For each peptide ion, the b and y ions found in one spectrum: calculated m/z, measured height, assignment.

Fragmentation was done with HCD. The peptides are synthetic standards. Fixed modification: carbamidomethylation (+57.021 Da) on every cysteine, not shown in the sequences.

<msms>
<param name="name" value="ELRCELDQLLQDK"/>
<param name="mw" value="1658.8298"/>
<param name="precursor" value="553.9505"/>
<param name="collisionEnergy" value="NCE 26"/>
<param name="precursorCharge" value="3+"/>
<mz_array>147.113 243.134 252.145 262.140 308.687 344.658 372.716 390.198 399.235 401.200 430.230 458.713 503.282 522.743 559.266 579.285 616.366 688.308 709.359 744.425 765.901 801.392 859.452 916.419 972.536 1044.478 1157.562</mz_array>
<intensity_array>80 80 20 200 30 60 60 240 20 30 50 100 1000 180 20 130 690 360 130 310 20 180 540 250 20 230 20</intensity_array>
<assignment>"y(1)" "b(2)" "y(4)(2+)" "y(2)" "y(5)(2+)" "b(5)(2+)" "y(6)(2+)" "y(3)" "b(3)" "b(6)(2+)" "y(7)(2+)" "b(7)(2+)" "y(4)" "b(8)(2+)" "b(4)" "b(9)(2+)" "y(5)" "b(5)" "y(11)(2+)" "y(6)" "y(12)(2+)" "b(6)" "y(7)" "b(7)" "y(8)" "b(8)" "b(9)"</assignment>
</msms>

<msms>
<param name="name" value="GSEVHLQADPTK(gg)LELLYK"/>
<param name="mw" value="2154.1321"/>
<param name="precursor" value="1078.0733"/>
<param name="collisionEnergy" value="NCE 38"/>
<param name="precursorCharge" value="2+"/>
<mz_array>145.061 147.113 274.103 310.176 373.172 423.260 510.231 536.344 623.315 665.387 689.341 751.373 778.471 822.410 937.437 1034.490 1135.538 1218.709 1404.773</mz_array>
<intensity_array>60 320 220 530 100 200 1000 230 720 180 40 350 180 230 910 70 150 230 50</intensity_array>
<assignment>"b(2)" "y(1)" "b(3)" "y(2)" "b(4)" "y(3)" "b(5)" "y(4)" "b(6)" "y(5)" "b(12)(2+)" "b(7)" "y(6)" "b(8)" "b(9)" "b(10)" "b(11)" "y(9)" "y(11)"</assignment>
</msms>

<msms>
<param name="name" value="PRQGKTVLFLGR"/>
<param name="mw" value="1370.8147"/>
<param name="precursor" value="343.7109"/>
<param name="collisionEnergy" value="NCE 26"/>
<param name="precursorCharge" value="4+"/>
<mz_array>173.116 175.119 232.140 246.650 254.161 284.172 294.184 334.696 343.206 345.224 384.230 439.241 440.772 492.293 514.306 567.336 668.384 767.452</mz_array>
<intensity_array>70 180 1000 50 80 40 10 80 10 910 200 10 270 250 60 60 20 20</intensity_array>
<assignment>"y(3)(2+)" "y(1)" "y(2)" "y(4)(2+)" "b(2)" "b(5)(2+)" "b(8)(3+)" "b(6)(2+)" "b(9)(3+)" "y(3)" "b(7)(2+)" "b(4)" "b(8)(2+)" "y(4)" "b(9)(2+)" "b(5)" "b(6)" "b(7)"</assignment>
</msms>